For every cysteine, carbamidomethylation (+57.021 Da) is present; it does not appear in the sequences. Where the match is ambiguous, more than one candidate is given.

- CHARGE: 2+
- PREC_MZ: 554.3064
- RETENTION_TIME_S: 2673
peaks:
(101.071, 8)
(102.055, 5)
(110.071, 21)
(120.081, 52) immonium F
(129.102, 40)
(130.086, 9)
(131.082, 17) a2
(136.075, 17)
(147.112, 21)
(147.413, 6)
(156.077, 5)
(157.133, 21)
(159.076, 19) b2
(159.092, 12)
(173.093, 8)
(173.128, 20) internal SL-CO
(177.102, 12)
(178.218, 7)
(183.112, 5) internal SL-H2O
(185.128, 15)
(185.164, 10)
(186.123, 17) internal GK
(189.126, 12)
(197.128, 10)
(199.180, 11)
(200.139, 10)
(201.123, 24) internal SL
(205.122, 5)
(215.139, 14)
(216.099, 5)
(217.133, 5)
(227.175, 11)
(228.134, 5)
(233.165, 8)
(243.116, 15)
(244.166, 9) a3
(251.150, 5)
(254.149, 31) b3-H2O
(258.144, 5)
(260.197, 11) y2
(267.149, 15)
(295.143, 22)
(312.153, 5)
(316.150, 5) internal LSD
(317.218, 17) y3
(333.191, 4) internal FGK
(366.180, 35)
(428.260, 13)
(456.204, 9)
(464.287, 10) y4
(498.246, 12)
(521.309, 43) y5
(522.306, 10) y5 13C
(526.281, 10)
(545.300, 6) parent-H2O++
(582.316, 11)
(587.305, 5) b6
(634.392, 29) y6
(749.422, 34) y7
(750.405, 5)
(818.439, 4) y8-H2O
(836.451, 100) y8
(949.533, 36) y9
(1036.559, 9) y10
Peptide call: ASLSDIGFGKL [high, 99%]
Elemental formula: C50H82N12O16
Monoisotopic mass: 1106.5972 Da
Mass error: +1.0 ppm
Bond coverage: 9 of 10
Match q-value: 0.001
Peptide ends: one end was not made by the enzyme

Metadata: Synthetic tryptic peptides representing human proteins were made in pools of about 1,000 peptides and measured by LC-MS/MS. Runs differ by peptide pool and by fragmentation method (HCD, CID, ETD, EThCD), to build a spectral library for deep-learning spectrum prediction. The sample: run type: standard; material: synthetic tryptic peptide pool. Fragmentation by HCD; spectra measured on Orbitrap Fusion ETD. The peptides are synthetic standards.